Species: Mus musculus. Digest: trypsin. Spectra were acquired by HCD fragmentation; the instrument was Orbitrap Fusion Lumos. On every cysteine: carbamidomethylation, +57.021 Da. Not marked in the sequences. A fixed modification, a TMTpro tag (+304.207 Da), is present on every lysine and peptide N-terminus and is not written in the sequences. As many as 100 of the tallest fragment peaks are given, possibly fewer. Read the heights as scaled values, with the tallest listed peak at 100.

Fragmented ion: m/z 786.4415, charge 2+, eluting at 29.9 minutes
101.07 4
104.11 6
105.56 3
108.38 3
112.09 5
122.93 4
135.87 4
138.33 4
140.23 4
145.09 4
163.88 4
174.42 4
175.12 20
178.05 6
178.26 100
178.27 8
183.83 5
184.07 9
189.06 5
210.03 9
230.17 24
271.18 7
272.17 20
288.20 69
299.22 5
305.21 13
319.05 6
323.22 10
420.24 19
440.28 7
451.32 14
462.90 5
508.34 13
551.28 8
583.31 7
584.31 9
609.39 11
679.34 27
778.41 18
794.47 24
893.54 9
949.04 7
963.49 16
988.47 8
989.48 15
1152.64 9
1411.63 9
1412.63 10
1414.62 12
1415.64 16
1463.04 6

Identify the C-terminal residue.
K = lysine.

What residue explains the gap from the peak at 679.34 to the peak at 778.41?
A residue mass of 99.07, that of valine (V), matches the observed gap of 99.07.

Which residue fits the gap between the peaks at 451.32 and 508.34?
Here the gap is 57.02, a match for glycine (G) with its residue mass of 57.02.

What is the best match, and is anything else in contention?
DMQVGQTGK
Match confidence: confident, 99%

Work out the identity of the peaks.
[(451.32, "y1 +K"), (508.34, "y2 +G"), (609.39, "y3 +T"), (794.47, "y5 +GQ"), (893.54, "y6 +V"), (1152.64, "y8 +MQ"), (420.24, "b1 +D"), (551.28, "b2 +M"), (679.34, "b3 +Q"), (778.41, "b4 +V"), (963.49, "b6 +GQ"), (101.07, "imm(Q)"), (305.21, "intact tag")]

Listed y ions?
y1, y2, y3, y5, y6 and y8.

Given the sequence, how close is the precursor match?
Compared with the calculated m/z (786.4390), the error amounts to +3.2 ppm.

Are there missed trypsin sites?
Zero.

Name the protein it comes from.
Electron transfer flavoprotein subunit alpha, mitochondrial (Etfa, Q99LC5), residues 260 to 268.